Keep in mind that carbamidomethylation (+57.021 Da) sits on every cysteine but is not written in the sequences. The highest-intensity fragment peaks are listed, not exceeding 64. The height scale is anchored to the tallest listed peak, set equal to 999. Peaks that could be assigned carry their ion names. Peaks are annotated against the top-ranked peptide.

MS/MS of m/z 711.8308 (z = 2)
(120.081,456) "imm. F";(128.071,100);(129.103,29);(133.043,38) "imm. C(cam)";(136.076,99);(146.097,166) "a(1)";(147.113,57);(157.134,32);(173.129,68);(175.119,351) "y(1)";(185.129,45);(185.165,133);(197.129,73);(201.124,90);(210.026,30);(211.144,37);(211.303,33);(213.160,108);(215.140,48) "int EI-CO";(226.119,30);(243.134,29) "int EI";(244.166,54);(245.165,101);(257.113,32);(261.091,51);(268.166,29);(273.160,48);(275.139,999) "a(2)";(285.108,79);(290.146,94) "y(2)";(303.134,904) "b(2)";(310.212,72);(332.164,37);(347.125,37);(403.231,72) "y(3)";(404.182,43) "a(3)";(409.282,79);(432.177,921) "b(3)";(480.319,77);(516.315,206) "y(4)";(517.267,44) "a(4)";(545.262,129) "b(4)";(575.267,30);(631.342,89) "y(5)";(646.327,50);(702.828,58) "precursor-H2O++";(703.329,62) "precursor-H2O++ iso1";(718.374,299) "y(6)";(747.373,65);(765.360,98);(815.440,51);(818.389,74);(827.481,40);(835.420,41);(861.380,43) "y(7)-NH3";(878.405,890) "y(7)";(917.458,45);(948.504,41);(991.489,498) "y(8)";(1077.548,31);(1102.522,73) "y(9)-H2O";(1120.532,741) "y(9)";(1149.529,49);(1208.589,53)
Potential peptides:
* [Delta:H(2)C(2)]-FEEICSDLIDR (prob. 85%)
Mods: an acetaldehyde adduct on the N-terminus
Calculated mass: 1421.6497 Da
Matched intensity: 76%
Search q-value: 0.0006
From protein: Chaperone protein DnaK2 (dnaK2, P22358)
Position in protein: 300-310
Taxon: Synechocystis sp.

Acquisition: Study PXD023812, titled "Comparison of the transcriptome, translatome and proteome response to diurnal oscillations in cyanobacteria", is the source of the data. Sample source (organism): Synechocystis sp. PCC 6803 substr. GT-I. The sample: strain: PCC 6803 substrain GT-I; material: cells; medium: BG-11; setting: turbidostat photobioreactor, artificial day-night light regime, 7% CO2. Cleavage enzyme: trypsin. Spectra from Q Exactive HF, fragmentation method HCD.